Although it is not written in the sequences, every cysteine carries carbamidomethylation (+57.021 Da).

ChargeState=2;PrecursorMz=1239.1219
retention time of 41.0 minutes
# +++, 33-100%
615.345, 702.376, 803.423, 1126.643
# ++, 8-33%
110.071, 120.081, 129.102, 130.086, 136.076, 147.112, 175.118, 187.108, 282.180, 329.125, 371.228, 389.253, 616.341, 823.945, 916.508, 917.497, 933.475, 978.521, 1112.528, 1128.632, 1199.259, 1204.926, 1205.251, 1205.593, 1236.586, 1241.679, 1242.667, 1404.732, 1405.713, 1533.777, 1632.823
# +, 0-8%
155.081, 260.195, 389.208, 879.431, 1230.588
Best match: VSLANSN[+0.9840]GTVEYDPLLTSPETLR (fair, 80%) or VSLAN[+0.9840]SNGTVEYDPLLTSPETLR (speculative, 15%)
From protein: Copper-transporting ATPase 1 (ATP7A, Q04656) | Residues: 410-432 | Precursor neutral mass: 2476.229 Da
Identified fragments (first sequence): 175.118 y1, 389.253 y3, 615.345 y5, 702.376 y6, 803.423 y7, 916.508 y8, 1126.643 y10, 1241.679 y11, 1404.732 y12, 1533.777 y13, 187.108 b2, 371.228 b4, 282.180 b3-H2O, 136.076 Imm-Y

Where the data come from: In terms of species, the sample is from Homo sapiens. Dissociation method: HCD.